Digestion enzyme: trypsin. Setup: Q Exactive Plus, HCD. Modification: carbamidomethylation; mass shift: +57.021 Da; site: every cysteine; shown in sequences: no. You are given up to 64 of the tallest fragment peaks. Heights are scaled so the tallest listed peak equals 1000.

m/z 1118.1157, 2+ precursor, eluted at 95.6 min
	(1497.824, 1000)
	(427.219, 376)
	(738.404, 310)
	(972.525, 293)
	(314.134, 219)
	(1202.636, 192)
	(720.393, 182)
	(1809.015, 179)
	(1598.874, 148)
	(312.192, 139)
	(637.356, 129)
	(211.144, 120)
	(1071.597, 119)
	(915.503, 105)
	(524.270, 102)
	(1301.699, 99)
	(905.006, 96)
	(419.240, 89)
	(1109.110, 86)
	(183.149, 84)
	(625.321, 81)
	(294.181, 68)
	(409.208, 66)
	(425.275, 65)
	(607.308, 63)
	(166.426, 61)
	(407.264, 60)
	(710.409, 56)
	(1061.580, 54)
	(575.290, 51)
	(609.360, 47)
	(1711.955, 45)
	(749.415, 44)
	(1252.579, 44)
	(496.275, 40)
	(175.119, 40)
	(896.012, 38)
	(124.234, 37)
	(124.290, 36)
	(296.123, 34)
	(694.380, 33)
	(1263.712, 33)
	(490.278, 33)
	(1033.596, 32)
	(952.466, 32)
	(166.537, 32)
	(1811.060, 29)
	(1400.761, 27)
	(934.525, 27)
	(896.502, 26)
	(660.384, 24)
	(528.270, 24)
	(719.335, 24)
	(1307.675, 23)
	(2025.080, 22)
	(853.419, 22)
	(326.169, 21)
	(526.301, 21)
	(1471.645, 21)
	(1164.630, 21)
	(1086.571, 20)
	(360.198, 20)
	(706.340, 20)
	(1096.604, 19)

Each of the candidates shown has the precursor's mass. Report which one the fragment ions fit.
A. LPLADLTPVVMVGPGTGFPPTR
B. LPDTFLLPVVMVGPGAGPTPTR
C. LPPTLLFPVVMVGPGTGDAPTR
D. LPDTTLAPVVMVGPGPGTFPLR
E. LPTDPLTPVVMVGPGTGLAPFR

Candidate E: LPTDPLTPVVMVGPGTGLAPFR.

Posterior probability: 0.99
Ion assignments: 175.119 = y1; 419.240 = y3; 490.278 = y4; 660.384 = y6; 915.503 = y9; 972.525 = y10; 1071.597 = y11; 1202.636 = y12; 1301.699 = y13; 1400.761 = y14; 1497.824 = y15; 749.415 = y15 2+; 1598.874 = y16; 1711.955 = y17; 1809.015 = y18; 905.006 = y18 2+; 2025.080 = y20; 1061.580 = y21 2+; 211.144 = b2; 312.192 = b3; 427.219 = b4; 524.270 = b5; 637.356 = b6; 738.404 = b7; 934.525 = b9; 1033.596 = b10; 1164.630 = b11; 1263.712 = b12; 896.012 = y18-H2O 2+; 896.502 = y18-NH3 2+; 294.181 = b3-H2O; 409.208 = b4-H2O; 720.393 = b7-H2O; 183.149 = a2; 496.275 = a5; 609.360 = a6; 710.409 = a7; 1109.110 = precursor-H2O 2+; 296.123 = internal PTD-H2O; 314.134 = internal PTD; 326.169 = internal DPL; 625.321 = internal PTDPLT